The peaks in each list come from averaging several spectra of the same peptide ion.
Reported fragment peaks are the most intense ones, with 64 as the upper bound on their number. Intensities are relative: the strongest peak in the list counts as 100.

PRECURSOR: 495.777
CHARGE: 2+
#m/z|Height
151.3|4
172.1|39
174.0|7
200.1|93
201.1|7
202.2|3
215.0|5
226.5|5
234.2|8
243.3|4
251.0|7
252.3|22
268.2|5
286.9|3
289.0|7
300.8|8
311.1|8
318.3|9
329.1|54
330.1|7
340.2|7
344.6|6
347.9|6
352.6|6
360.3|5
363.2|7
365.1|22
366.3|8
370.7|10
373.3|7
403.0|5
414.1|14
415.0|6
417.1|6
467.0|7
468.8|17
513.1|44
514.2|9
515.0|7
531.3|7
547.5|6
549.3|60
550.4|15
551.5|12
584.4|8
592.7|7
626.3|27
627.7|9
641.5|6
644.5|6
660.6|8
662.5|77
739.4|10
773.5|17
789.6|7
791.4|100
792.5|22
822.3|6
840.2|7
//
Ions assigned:
549.3	y_5
662.5	y_6
791.4	y_7
200.1	b_2
329.1	b_3
531.3	y_5-H2O
311.1	b_3-H2O
626.3	b_6-H2O
172.1	a_2
550.4	y_5 13C
792.5	y_7 13C
Leading candidate: KAELSDSLK
Confidence: fairly high
Elemental formula: C42H75N11O16; Calculated mass: 989.5393 Da; Bonds covered: 3 of 8; Source protein: Oxysterol-binding protein homolog C2F12.05c (SPBC2F12.05c, O14340); Location: 19-27; Residues whose order the peaks leave open: K1-A2, S5-K9

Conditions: The analysed material came from Schizosaccharomyces pombe. Precursor fragmentation: CID. MS2 resolution: low (0.5 m/z tolerance).